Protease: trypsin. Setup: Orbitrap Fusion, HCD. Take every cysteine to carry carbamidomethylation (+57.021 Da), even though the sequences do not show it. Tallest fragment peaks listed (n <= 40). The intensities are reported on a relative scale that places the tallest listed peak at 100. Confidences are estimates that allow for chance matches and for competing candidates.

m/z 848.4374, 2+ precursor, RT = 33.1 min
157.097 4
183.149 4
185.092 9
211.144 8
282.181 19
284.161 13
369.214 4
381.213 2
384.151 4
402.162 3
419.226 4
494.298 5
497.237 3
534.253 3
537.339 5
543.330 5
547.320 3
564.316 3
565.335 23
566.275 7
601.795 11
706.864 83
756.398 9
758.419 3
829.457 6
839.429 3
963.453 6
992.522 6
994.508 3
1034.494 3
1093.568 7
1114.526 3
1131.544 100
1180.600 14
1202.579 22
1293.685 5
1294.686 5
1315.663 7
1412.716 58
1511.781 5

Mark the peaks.
419.226 y4, 534.253 y5 +D, 963.453 y9, 1034.494 y10 +A, 1131.544 y11 +P, 566.275 y11++, 1202.579 y12 +A, 601.795 y12++, 1315.663 y13 +L, 1412.716 y14 +P, 706.864 y14++, 1511.781 y15 +V, 756.398 y15++, 185.092 b2 +SP, 284.161 b3 +V, 381.213 b4 +P, 494.298 b5 +L, 565.335 b6 +A, 1114.526 y11-NH3, 547.320 b6-H2O, 829.457 b9-H2O, 157.097 a2, 537.339 a6, 839.429 p-H2O++, 183.149 internal PL-CO, 211.144 internal PL, 282.181 internal PLA, 564.316 internal PLAPAN

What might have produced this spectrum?
1) SPVPLAPANPFADANSK, 99%

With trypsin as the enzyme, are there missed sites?
It has none.

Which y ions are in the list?
y4, y5, y9, y10, y11, y12, y13, y14 and y15.

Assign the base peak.
The identity of the m/z 1131.544 peak is y11: the last 11 residues (PANPFADANSK), charge 1+.

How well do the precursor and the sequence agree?
Calculated m/z: 848.4387; error: -1.5 ppm.